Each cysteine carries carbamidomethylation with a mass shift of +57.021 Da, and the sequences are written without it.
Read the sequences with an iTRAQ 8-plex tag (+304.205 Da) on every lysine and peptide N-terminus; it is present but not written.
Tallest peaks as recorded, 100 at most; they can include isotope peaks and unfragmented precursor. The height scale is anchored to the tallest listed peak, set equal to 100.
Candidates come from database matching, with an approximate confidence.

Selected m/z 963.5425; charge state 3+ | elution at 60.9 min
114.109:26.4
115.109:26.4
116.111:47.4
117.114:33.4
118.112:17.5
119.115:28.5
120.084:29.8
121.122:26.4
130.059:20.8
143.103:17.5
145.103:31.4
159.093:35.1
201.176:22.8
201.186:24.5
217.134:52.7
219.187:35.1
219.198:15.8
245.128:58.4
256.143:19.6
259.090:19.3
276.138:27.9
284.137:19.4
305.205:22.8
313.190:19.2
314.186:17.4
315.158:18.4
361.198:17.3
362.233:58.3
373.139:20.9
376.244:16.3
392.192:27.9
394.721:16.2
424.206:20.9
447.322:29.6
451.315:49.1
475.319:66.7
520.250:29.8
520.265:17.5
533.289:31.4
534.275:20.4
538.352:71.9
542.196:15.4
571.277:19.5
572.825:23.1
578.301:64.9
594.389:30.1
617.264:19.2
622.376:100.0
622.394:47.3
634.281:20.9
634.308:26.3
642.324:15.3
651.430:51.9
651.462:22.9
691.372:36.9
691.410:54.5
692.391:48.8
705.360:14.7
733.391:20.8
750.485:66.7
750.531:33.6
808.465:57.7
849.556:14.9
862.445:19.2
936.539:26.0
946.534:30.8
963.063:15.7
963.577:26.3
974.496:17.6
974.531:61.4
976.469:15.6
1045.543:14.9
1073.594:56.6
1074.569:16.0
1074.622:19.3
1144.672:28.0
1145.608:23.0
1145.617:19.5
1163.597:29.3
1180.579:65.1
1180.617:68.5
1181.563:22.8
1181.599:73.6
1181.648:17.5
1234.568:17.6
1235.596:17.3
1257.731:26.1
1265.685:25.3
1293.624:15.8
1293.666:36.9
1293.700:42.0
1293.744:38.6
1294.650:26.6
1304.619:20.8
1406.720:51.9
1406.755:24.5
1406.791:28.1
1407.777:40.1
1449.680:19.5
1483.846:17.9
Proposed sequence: GIFWQEDIIPFFQNVVLSK
P(correct): 99%
Other candidates: none in contention
PTMs: only the fixed ones
Molecular formula: C125[13C]14H210N30[15N]2O34
Share of listed intensity explained: 32%
Observed mass: 2887.606 Da
Peak identities:
- reporter ion, 114.109
- reporter ion, 115.109
- reporter ion, 116.111
- reporter ion, 117.114
- reporter ion, 118.112
- reporter ion, 119.115
- reporter ion, 121.122
- Imm-W, 159.093
- b_1, 362.233
- a_2, 447.322
- y_1, 451.315
- b_2, 475.319
- int. PFFQ, 520.250
- y_2, 538.352
- a_3, 594.389
- b_3, 622.394
- y_3, 651.430
- y_4, 750.485
- b_4, 808.465
- y_5, 849.556
- b_5, 936.539
- y_7-NH3, 1074.622
- b_7, 1180.579
- a_8, 1265.685
- b_8, 1293.666
- b_9, 1406.755

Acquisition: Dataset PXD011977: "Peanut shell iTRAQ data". Source species: Arachis hypogaea. The sample: run type: fraction series; material: shell; extract: high-pH reversed-phase peptide fraction; itraq channels: mixed treatment conditions. Peptides were generated by digestion with trypsin. Acquisition was done on TripleTOF 5600.